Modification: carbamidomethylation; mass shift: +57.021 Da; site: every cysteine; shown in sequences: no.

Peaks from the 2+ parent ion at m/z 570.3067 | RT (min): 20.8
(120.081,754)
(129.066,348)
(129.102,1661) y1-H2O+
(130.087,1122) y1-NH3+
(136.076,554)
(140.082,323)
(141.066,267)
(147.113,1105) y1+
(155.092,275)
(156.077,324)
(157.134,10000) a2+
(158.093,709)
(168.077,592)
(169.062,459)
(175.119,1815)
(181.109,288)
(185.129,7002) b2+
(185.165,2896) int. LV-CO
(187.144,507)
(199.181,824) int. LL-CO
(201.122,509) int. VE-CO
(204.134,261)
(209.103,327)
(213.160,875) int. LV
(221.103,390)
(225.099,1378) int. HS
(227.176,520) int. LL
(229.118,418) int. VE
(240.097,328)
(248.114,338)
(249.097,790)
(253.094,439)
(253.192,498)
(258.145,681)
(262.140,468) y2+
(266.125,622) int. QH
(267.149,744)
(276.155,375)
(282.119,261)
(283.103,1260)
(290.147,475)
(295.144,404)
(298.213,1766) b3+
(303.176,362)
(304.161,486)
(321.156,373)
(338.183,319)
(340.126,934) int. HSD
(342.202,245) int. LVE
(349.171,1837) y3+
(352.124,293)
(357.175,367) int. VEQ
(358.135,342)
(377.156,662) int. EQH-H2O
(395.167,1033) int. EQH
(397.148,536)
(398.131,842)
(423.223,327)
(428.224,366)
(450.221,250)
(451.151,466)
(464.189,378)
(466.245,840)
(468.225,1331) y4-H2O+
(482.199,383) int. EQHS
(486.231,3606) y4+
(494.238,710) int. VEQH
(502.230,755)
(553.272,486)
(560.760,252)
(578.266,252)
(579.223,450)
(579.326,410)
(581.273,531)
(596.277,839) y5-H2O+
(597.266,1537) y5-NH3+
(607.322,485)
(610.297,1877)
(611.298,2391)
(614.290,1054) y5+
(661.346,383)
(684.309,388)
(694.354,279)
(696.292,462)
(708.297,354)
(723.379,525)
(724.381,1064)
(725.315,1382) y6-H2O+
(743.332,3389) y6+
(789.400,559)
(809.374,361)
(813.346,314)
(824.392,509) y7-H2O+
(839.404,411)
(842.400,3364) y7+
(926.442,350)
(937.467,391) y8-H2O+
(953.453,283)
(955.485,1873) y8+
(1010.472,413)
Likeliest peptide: ALLVEQHSDK, 99%
Mods: none
Mass error: +0.5 ppm
Share of listed intensity explained: 62%
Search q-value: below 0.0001
Protein: Possible zinc-binding dehydrogenase (PMI3630, B4EX29)
Protein positions: 3-12
Observed mass: 1138.599 Da
Order not fixed by the main ion series: A1-L2

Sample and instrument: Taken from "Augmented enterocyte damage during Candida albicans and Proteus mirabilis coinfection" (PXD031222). The study covers Candida albicans and Proteus mirabilis HI4320. Peptides were generated by digestion with trypsin. Instrument | Q Exactive HF.